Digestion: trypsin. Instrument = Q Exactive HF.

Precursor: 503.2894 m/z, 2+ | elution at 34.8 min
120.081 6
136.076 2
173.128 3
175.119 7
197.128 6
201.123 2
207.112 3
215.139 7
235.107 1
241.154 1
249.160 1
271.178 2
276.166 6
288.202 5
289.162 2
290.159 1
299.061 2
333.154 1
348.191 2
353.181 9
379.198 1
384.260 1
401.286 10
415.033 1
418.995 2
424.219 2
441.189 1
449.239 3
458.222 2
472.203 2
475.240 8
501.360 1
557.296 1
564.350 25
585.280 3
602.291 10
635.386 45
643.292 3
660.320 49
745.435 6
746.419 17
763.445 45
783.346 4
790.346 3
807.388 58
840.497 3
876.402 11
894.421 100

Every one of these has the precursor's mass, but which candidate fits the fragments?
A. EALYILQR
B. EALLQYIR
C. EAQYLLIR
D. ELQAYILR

D, i.e. ELQAYILR. How many b and y ions does each candidate match? 1 for A, 2 for B, 3 for C and 6 for D.

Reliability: secure
Annotated peaks:
y(1)	175.12
y(2)	288.20
y(3)	401.29
y(4)	564.35
y(5)	635.39
y(6)	763.45
y(2)-NH3	271.18
y(3)-NH3	384.26
y(6)-NH3	746.42
b(3)-H2O	353.18
b(4)-H2O	424.22
a(2)	215.14
internal AYI	348.19
immonium Y	136.08